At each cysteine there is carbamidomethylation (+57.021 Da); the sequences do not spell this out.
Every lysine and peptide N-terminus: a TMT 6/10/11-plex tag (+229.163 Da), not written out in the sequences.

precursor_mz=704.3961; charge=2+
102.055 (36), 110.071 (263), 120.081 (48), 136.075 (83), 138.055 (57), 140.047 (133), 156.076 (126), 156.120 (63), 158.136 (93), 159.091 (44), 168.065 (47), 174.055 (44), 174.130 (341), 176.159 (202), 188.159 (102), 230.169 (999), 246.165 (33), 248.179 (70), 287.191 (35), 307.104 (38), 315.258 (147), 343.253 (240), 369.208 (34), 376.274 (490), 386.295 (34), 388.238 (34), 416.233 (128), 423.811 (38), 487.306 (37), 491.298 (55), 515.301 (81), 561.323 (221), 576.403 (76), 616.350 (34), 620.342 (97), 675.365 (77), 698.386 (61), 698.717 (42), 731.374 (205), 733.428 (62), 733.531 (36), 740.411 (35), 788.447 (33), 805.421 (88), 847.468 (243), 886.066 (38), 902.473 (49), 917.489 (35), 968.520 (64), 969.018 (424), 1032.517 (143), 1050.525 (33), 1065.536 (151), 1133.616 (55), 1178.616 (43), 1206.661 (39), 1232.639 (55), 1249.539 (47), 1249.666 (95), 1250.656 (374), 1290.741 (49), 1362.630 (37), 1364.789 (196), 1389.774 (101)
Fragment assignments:
376.274  y1 +K
491.298  y2 +D
620.342  y3 +E
733.428  y4 +I
847.468  y5 +N
1065.536  y6 +W(diox)
343.253  b1 +I
561.323  b2 +W(diox)
675.365  b3 +N
788.447  b4 +I
917.489  b5 +E
1032.517  b6 +D
315.258  a1
102.055  Imm-E
159.091  Imm-W
230.169  intact tag
Putative peptide: IW(diox)NIEDK
Estimated probability: 90%
Could also be: -
Mods: dioxidation on W2 | Calculated mass: 1406.7811 Da | Bond coverage: 6 of 6 | Organism: Nematostella vectensis

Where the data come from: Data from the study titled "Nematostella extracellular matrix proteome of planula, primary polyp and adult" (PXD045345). Sample origin: Nematostella vectensis. Sample details: material: decellularized mesoglea (extracellular matrix). Digestion was done with trypsin. The measurements were made on Q Exactive.